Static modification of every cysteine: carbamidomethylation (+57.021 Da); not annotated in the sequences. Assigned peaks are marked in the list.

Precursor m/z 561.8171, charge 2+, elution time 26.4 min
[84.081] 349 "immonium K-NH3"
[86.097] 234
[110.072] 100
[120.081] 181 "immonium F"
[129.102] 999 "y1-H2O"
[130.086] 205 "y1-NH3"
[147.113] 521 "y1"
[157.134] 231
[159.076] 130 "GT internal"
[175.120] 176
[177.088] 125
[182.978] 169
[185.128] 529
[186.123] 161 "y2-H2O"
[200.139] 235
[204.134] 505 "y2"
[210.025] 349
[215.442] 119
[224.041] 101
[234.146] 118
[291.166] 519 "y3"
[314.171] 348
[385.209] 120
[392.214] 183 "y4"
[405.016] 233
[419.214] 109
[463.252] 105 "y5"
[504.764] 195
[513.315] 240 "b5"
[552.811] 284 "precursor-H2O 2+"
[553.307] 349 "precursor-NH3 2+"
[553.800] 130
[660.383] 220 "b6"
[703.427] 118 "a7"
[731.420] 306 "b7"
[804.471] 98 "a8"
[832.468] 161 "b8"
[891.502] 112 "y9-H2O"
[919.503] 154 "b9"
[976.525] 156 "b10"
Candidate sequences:
  RGTVVFATSGK (high)
Calculated mass: 1121.6193 Da | Error: +0.3 ppm | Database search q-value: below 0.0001 | From protein: peptidylprolyl isomerase (Esi_0074_0004, D8LSI0) | Measured neutral mass: 1121.620 Da

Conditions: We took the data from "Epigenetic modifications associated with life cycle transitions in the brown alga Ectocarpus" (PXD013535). The specimen is from Ectocarpus siliculosus. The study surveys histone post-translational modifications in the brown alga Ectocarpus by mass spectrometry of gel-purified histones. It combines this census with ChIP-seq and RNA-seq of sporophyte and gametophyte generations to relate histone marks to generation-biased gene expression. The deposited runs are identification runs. Sample conditions: strain: Ec32; material: histones from isolated nuclei; extract: acid-extracted histones, SDS-PAGE gel band, protease digest. Enzyme: trypsin. Spectra were recorded on Q Exactive HF-X using HCD fragmentation.